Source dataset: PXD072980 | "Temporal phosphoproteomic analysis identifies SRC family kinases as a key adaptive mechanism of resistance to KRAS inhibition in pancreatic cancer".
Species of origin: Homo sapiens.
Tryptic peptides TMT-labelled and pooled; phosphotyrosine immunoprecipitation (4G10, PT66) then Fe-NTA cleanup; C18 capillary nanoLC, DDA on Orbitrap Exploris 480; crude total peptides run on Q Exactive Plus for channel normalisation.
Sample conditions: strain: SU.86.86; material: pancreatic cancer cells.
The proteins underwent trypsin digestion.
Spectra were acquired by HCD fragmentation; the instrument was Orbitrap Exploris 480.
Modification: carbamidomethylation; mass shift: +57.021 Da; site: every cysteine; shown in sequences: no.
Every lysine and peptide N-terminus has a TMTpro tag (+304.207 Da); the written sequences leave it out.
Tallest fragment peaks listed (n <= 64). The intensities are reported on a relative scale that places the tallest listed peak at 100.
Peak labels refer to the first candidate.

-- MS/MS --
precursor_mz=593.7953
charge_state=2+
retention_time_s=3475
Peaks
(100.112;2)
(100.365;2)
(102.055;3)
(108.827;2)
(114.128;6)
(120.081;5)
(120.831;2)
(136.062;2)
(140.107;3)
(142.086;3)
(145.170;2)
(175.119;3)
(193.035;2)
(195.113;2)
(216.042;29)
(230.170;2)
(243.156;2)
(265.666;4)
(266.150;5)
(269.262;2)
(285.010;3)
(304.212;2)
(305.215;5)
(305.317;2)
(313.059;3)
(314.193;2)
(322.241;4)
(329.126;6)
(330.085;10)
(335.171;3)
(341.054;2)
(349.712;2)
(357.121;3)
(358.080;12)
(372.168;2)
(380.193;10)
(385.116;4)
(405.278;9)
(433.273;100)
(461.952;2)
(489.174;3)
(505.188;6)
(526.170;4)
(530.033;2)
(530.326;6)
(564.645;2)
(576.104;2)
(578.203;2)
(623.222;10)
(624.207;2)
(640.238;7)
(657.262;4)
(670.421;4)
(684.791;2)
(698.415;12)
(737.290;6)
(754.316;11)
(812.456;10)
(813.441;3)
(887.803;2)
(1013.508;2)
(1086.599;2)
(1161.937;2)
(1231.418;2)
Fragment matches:
- b1, 433.27
- imm(Y(ph)), 216.04
- NY(ph) internal, 358.08
- b4, 698.42
- y6, 754.32
- PPANY(ph) internal, 623.22
- b5, 812.46
- PPAN internal, 380.19
- NY(ph)-CO internal, 330.09
- a1, 405.28
- y5-NH3, 640.24
- b2, 530.33
- y6-NH3, 737.29
- tag ion, 305.22
- PPA internal, 266.15
- a4, 670.42
- y5, 657.26
- PANY(ph) internal, 526.17
- y2-H2O, 357.12
- y3, 489.17
- PP internal, 195.11
Peptide call: QPPANY(ph)I
Match confidence: 0.95
Modifications: phosphorylation on Y6 | Calculated mass: 1185.5756 Da | Mass error: +0.4 ppm | Matched intensity: 70% | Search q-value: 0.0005 | Observed mass: 1185.576 Da | Stretches of unproven order: P3-A4, Y6-I7